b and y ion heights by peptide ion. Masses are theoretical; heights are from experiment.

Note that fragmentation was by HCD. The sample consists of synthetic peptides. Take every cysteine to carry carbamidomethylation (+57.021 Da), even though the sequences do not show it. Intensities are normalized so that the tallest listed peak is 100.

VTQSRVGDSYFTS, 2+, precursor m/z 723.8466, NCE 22
106.050 1 y1
201.123 13 b2
207.098 100 y2
329.182 2 b3
354.166 29 y3
416.214 2 b4
465.736 3 b9 2+
517.229 4 y4
547.267 26 b10 2+
572.315 19 b5
604.261 5 y5
620.801 53 b11 2+
623.789 12 y11 2+
671.325 84 b12 2+
674.312 7 y12 2+
719.288 1 y6
728.405 7 b7
776.310 6 y7
843.432 14 b8
875.378 6 y8
930.464 14 b9
1031.479 3 y9
1093.527 57 b10
1118.511 9 y10
1240.596 62 b11
1246.570 8 y11
1341.643 1 b12
1347.618 1 y12

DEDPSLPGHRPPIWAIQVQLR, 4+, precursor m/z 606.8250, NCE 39
175.119 49 y1
245.077 42 b2
288.203 11 y2
360.104 12 b3
416.262 17 y3
515.330 40 y4
643.389 53 y5
660.893 6 y11 2+
756.473 25 y6
807.473 4 y13 2+
827.510 16 y7
834.910 4 b15 2+
835.984 10 y14 2+
884.510 100 y15 2+
941.052 5 y16 2+
984.568 20 y17 2+
1126.673 3 y9
1320.779 20 y11

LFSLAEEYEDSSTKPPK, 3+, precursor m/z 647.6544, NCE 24
147.113 8 y1
171.113 6 y3 2+
261.160 24 b2
341.218 9 y3
348.192 6 b3
705.325 8 y12 2+
740.844 22 y13 2+
744.425 3 y7
797.386 11 y14 2+
840.902 100 y15 2+
849.399 4 b15 2+
859.452 4 y8
914.436 18 y16 2+
1151.558 3 y10

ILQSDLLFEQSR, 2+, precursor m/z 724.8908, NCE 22
175.119 6 y1
227.175 46 b2
262.151 16 y2
355.234 44 b3
390.206 23 y6 2+
390.210 23 y3
442.266 9 b4
446.748 1 y7 2+
504.261 1 y8 2+
519.252 47 y4
547.777 1 y9 2+
557.293 26 b5
611.807 100 y10 2+
666.321 88 y5
668.349 28 y11 2+
670.377 25 b6
779.405 46 y6
783.461 19 b7
892.489 22 y7
930.529 7 b8
1007.516 17 y8
1059.572 4 b9
1094.548 53 y9
1187.631 3 b10
1222.606 34 y10
1274.663 1 b11
1335.690 2 y11

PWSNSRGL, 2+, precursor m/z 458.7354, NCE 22
132.102 1 y1
189.123 1 y2
284.139 39 b2
345.224 1 y3
364.677 3 b6 2+
371.171 3 b3
393.188 2 b7 2+
410.209 5 y7 2+
432.257 2 y4
485.214 1 b4
546.299 8 y5
633.331 100 y6
819.411 37 y7

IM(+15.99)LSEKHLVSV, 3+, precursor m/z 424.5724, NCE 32
118.086 63 y1
205.118 100 y2
261.127 70 b2
304.187 2 y3
374.211 9 b3
428.223 34 b7 2+
449.753 5 y8 2+
484.765 14 b8 2+
506.295 3 y9 2+
534.299 5 b9 2+
554.330 5 y5
577.816 3 b10 2+
579.813 4 y10 2+
590.285 2 b5
718.380 6 b6
811.467 3 y7
855.439 16 b7
898.499 10 y8

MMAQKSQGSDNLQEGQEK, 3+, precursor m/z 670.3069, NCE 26
147.113 3 y1
263.088 24 b2
276.155 4 y2
334.125 4 b3
359.672 2 y6 2+
403.188 1 b7 2+
416.214 3 y7 2+
461.235 15 y4
462.184 4 b4
473.235 1 y8 2+
532.729 4 b10 2+
589.750 12 b11 2+
590.278 26 y5
590.279 26 b5
646.292 11 b12 2+
677.311 2 b6
710.321 4 y13 2+
710.321 4 b13 2+
718.337 31 y6
774.368 12 y14 2+
803.353 1 b15 2+
805.370 4 b7
831.421 10 y7
838.398 8 y15 2+
862.391 2 b8
873.916 100 y16 2+
939.437 34 y17 2+
945.464 8 y8
949.423 2 b9
1060.491 5 y9
1064.450 3 b10
1147.523 2 y10
1178.493 4 b11
1204.544 8 y11
1291.577 2 b12
1332.603 2 y12
1419.635 5 y13
1419.635 5 b13
1547.730 1 y14